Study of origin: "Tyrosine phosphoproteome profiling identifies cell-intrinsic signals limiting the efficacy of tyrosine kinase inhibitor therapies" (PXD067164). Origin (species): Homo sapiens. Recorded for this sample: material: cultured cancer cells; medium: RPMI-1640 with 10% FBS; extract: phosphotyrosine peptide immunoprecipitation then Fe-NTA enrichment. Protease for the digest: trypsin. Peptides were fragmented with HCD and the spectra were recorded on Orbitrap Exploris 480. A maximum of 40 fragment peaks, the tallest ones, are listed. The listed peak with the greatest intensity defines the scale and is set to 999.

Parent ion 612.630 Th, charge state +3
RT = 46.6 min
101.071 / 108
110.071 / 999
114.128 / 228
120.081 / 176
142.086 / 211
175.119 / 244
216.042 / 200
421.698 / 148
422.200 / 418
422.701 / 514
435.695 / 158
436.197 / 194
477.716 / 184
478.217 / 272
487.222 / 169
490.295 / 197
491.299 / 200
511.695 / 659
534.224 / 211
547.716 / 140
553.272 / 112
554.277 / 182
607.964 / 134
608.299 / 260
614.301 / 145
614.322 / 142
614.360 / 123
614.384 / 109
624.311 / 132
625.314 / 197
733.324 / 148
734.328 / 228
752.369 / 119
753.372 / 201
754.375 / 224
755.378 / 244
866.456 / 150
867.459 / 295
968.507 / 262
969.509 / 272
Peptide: [TMTpro]-GQY[Phospho]HTLQAGFSSR (prob. 0.99)
Chemical formula: C71[13C]7H120N21[15N]2O26P
Monoisotopic mass: 1834.8688 Da
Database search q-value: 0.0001
From protein: Plakophilin-3 (PKP3, Q9Y446)
Taxon: Homo sapiens
Order not fixed by the main ion series: G1-Q2, T5-L6, G9-S12
Labelled peaks:
- y1, 175.119
- y5, 553.272
- y6, 624.311
- y7, 752.369
- b2, 490.295
- b3, 733.324
- b4^2+, 435.695
- immonium Q, 101.071
- immonium H, 110.071
- immonium F, 120.081
- immonium Y(ph), 216.042